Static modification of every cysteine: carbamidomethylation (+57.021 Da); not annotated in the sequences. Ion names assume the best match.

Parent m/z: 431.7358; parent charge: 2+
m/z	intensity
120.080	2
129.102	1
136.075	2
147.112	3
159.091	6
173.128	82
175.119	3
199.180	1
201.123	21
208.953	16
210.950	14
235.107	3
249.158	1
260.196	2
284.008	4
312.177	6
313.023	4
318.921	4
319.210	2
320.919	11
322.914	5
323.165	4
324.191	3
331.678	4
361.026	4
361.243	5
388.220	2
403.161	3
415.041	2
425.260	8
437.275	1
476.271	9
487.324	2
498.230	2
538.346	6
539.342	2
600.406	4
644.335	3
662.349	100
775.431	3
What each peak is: 147.112 is y1 | 260.196 is y2 | 361.243 is y3 | 476.271 is y4 | 662.349 is y5 | 331.678 is y5++ | 775.431 is y6 | 388.220 is y6++ | 201.123 is b2 | 129.102 is y1-H2O | 644.335 is y5-H2O | 323.165 is y5-NH3++ | 173.128 is a2 | 403.161 is internal WDT | 159.091 is immonium W
Candidate sequences: {"SLWDTIK": 0.99}
Mods: none
Explained intensity: 69%
Cleavages seen: 6 of 6
Measured neutral mass: 861.457 Da
Residues whose order the peaks leave open: none

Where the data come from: Sample: Homo sapiens. Proteins were subjected to digestion with trypsin. Note that fragmentation was by HCD.